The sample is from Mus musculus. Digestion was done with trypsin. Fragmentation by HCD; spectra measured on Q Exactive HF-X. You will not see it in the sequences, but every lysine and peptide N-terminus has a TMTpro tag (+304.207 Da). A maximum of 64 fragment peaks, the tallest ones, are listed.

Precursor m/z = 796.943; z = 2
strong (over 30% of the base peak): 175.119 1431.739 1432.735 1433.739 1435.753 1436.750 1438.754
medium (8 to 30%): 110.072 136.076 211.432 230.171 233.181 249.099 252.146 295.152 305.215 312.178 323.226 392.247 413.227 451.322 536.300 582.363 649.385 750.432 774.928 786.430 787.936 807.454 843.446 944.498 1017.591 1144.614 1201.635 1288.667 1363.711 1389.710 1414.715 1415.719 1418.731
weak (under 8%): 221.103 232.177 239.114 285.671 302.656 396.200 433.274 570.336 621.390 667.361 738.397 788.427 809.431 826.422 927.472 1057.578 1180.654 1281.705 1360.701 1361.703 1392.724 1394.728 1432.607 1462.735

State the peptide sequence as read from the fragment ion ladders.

The precursor m/z of 796.943 at charge 2+ translates to a neutral mass of 1591.871 Da.

Start at 19.018 (water plus a proton) and follow the y series from the C-terminus:
y1 175.119: +156.101 = R
y2 312.178: +137.059 = H
y3 413.227: +101.049 = T
y 786.430: +373.203 = residues not identified by this step
y 843.446: +57.016 = G
y 944.498: +101.052 = T
y 1057.578: +113.080 = L/I
y 1144.614: +87.036 = S
y 1201.635: +57.021 = G
Step from the final y ion to the whole peptide (MH+): 391.24 = S with the terminal +304.21

Here is the b series, read from the N-terminus and starting from a proton (1.007):
b1 392.247: +391.240 = S with the terminal +304.21
b3 536.300: +144.053 = possibly G + S (order not shown)
b4 649.385: +113.085 = L/I
b5 750.432: +101.047 = T
b6 807.454: +57.022 = G
b8 1017.591: +210.137 = possibly L/I + P (order not shown)
b9 1180.654: +163.063 = Y
b10 1281.705: +101.051 = T
From the final b ion to the full peptide (MH+, water subtracted): 293.16 = possibly H + R (order not shown)

Together the steps give SGSLTG[gap 210.137]YTHR, with each open stretch written as its mass. I and L are not distinguished.

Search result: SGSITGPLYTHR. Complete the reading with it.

The gap of 210.137 is PL, calculated 210.137.
Its calculated mass is 1591.864 Da, and the precursor gives 1591.871.

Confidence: 99%
Peak labels: 110.072 (imm. H); 136.076 (imm. Y); 175.119 (y1); 295.152 (y2-NH3); 305.215 (whole tag); 312.178 (y2); 392.247 (b1); 396.200 (y3-NH3); 413.227 (y3); 536.300 (b3); 621.390 (a4); 649.385 (b4); 750.432 (b5); 786.430 (y6); 787.936 (precursor-H2O(2+)); 788.427 (precursor-NH3(2+)); 807.454 (b6); 826.422 (y7-NH3); 843.446 (y7); 927.472 (y8-NH3); 944.498 (y8); 1017.591 (b8); 1057.578 (y9); 1144.614 (y10); 1180.654 (b9); 1201.635 (y11); 1281.705 (b10)